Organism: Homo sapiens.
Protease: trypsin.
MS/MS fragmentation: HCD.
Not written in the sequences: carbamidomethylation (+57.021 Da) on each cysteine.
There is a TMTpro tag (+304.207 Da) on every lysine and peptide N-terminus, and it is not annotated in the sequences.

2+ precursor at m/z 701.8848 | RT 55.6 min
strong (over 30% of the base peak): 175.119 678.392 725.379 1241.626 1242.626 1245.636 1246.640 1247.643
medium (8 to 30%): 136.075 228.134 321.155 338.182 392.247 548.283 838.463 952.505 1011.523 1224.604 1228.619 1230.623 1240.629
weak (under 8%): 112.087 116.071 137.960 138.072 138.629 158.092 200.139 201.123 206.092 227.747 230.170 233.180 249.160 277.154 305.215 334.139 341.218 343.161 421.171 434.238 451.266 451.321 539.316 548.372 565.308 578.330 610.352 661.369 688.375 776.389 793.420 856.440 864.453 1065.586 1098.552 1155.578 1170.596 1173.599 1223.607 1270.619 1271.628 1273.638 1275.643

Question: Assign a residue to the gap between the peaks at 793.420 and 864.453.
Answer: Gap: 71.033 | Match: alanine (A) | Residue mass: 71.037

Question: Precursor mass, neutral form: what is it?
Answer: A neutral mass of 1401.755 Da follows from (m/z − 1.00728) × 2.

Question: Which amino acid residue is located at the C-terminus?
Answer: R = arginine.

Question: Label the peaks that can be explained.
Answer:
- 678.392: y5+
- 725.379: b4+
- 175.119: y1+
- 952.505: b6+
- 136.075: Imm-Y
- 321.155: y2-NH3+
- 838.463: b5+
- 228.134: int. IN
- 548.283: y4-NH3+
- 392.247: b1+
- 338.182: y2+
- 1011.523: y8+
- 158.092: y1-NH3+
- 565.308: y4+
- 610.352: b3+
- 539.316: b2+
- 793.420: y6+
- 451.266: y3+
- 305.215: cleaved tag
- 112.087: Imm-R-NH3
- 864.453: y7+
- 334.139: int. FAD
- 341.218: int. INL
- 343.161: int. DIN
- 776.389: y6-NH3+
- 200.139: int. IN-CO
- 1065.586: b7+
- 249.160: int. LY-CO
- 434.238: y3-NH3+
- 661.369: y5-NH3+
- 277.154: int. LY

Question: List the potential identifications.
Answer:
* SFADINLYR 0.99

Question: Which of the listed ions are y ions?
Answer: y1, y2, y3, y4, y5, y6, y7 and y8.

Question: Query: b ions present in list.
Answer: b1, b2, b3, b4, b5, b6 and b7.

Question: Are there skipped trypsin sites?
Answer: None were missed.

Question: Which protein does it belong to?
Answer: GTPase NRas (NRAS, P01111), residues 89 to 97.